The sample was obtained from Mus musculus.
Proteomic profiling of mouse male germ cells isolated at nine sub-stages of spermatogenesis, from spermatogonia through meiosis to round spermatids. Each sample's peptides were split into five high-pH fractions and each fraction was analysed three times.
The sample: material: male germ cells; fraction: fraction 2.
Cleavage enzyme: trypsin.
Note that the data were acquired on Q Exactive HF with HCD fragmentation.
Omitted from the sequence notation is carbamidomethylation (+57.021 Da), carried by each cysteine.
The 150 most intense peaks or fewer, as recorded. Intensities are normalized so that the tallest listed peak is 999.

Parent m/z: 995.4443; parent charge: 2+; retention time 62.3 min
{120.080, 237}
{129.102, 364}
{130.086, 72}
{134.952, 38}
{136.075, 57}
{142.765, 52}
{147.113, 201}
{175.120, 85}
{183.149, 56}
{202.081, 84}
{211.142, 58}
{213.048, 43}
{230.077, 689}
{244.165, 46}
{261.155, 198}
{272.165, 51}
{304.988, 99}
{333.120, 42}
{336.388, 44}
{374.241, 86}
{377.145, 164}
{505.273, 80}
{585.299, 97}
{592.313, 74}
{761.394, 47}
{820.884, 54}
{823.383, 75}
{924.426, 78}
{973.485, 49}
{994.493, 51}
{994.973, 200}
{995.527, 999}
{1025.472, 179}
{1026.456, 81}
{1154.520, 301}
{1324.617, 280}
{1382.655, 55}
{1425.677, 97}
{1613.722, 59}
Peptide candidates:
- DNFSTTGIETTCASNMLK (0.99)
Elemental formula: C81H132N22O32S2; Monoisotopic mass: 1988.8819 Da; Mass error: -4.0 ppm; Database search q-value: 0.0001; Protein match: Glutamyl-tRNA(Gln) amidotransferase subunit A, mitochondrial (Qrsl1, Q9CZN8); Protein positions: 77-94; Organism: Mus musculus; Measured neutral mass: 1988.874 Da
Fragment matches: 147.113 y1 | 505.273 y4 | 592.313 y5 | 823.383 y7 | 924.426 y8 | 1025.472 y9 | 1154.520 y10 | 1324.617 y12 | 1425.677 y13 | 1613.722 y15 | 230.077 b2 | 377.145 b3 | 129.102 y1-H2O | 130.086 y1-NH3 | 213.048 b2-NH3 | 202.081 a2 | 333.120 int TCA | 120.080 imm F